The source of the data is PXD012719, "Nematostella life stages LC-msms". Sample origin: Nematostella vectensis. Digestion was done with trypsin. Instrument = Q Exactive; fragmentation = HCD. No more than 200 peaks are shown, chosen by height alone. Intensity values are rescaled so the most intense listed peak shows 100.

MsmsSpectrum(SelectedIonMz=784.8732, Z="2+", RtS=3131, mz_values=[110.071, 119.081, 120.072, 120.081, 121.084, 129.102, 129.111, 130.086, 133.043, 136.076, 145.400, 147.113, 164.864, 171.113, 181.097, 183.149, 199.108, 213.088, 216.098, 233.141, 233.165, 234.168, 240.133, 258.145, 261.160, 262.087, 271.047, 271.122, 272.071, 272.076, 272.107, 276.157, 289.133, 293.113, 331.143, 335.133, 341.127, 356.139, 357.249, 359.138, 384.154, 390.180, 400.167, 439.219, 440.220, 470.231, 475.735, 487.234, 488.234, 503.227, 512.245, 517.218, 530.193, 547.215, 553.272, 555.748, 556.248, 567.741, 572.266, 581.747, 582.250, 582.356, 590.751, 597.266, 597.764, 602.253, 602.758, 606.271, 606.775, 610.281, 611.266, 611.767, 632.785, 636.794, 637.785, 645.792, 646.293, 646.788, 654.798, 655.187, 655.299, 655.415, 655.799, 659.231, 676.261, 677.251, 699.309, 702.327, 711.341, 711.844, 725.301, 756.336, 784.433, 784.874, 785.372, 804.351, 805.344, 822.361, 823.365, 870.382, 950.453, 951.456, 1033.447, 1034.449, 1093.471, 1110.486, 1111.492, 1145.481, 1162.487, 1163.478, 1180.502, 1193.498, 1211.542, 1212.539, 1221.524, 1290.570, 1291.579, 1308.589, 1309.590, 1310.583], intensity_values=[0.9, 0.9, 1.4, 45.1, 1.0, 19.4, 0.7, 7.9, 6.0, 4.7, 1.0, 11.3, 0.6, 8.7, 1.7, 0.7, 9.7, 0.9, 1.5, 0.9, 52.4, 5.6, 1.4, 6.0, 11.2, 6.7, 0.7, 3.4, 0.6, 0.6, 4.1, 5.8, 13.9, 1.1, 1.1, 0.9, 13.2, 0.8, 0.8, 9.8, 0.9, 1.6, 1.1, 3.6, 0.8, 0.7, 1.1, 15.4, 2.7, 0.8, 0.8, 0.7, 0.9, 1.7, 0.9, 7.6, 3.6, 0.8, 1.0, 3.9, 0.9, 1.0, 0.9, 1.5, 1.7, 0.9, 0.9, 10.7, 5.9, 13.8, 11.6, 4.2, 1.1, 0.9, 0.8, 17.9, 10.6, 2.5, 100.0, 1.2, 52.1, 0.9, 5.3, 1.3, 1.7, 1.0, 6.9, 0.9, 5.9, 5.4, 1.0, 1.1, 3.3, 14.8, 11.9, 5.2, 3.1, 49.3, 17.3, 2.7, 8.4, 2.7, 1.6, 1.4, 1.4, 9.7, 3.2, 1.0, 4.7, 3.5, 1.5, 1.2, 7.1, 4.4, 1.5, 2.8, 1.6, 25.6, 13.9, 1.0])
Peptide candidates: {"FLPTC(+57.02)KPDGNYEK": "high"}
Mods: carbamidomethylation on C5
Formula: C70H105N17O22S
Error: -1.4 ppm
Explained intensity: 89%
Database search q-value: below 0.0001
Source protein: Thyroglobulin type-1 domain-containing protein (NEMVEDRAFT_v1g113598, A7SCV6)
Protein's organism: Nematostella vectensis
Precursor neutral mass: 1567.732 Da
Order not shown by the fragments: P7-D8, G9-N10
Assigned peaks:
  120.081 imm(F)
  121.084 imm(F) iso1
  129.102 y1-H2O
  130.086 y1-NH3
  133.043 imm(C(cam))
  136.076 imm(Y)
  147.113 y1
  171.113 int. PT-CO
  181.097 int. PT-H2O
  199.108 int. PT
  213.088 int. PD
  233.165 a2
  234.168 a2 iso1
  258.145 y2-H2O
  261.160 b2
  262.087 int. TC(+57.02)
  276.157 y2
  289.133 int. C(+57.02)K
  293.113 int. YE
  335.133 int. GNY
  341.127 int. PTC(+57.02)-H2O
  359.138 int. PTC(+57.02)
  384.154 int. PDGN
  390.180 int. TC(+57.02)K
  439.219 y3
  440.220 y3 iso1
  475.735 y8++
  487.234 int. PTC(+57.02)K
  488.234 int. PTC(+57.02)K iso1
  547.215 int. PDGNY
  555.748 y9++
  556.248 y9++ iso1
  597.266 y10-H2O++
  597.764 y10-NH3++
  606.271 y10++
  606.775 y10++ iso1
  610.281 y5
  645.792 y11-H2O++
  646.293 y11-H2O++ iso1
  654.798 y11++
  655.299 y11++ iso1
  655.799 y11++ iso2
  676.261 int. PDGNYE
  699.309 int. PTC(+57.02)KPD
  702.327 y12-H2O++
  711.341 y12++
  711.844 y12++ iso1
  784.874 precursor++
  785.372 precursor++ iso1
  804.351 y7-H2O
  805.344 y7-NH3
  822.361 y7
  823.365 y7 iso1
  950.453 y8
  951.456 y8 iso1
  1093.471 y9-NH3
  1110.486 y9
  1111.492 y9 iso1
  1211.542 y10
  1212.539 y10 iso1
  1290.570 y11-H2O
  1291.579 y11-H2O iso1
  1308.589 y11
  1309.590 y11 iso1
  1310.583 y11 iso2